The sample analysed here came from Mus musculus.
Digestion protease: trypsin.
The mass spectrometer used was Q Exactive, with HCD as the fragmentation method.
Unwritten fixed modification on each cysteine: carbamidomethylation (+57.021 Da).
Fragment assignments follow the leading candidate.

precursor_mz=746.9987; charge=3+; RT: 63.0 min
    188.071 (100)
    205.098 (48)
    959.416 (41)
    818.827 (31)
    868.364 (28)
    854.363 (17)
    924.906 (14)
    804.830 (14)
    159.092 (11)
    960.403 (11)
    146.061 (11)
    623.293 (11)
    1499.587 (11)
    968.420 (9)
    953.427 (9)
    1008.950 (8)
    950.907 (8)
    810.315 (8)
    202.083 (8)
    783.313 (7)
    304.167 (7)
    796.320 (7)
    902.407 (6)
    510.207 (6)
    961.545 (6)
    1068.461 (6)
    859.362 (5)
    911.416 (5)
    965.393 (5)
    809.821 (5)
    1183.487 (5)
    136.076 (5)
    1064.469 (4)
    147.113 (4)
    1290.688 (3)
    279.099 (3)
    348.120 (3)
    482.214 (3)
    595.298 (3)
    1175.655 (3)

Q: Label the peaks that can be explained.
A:
imm W 159.092
b2 202.083
y1 205.098
y2 304.167
a6 482.214
b6 510.207
a7 595.298
b7 623.293
b16-H2O^2 809.821
b16-NH3^2 810.315
b16^2 818.827
b9 854.363
b17-H2O^2 859.362
b17^2 868.364
b18^2 924.906
b10 953.427
b19-H2O^2 959.416
b19^2 968.420
b20-H2O^2 1008.950
b11 1068.461
b12 1183.487
b15 1499.587

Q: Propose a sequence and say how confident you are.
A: SNGGGHLCAVDDSNDHVLSVW, probability 0.99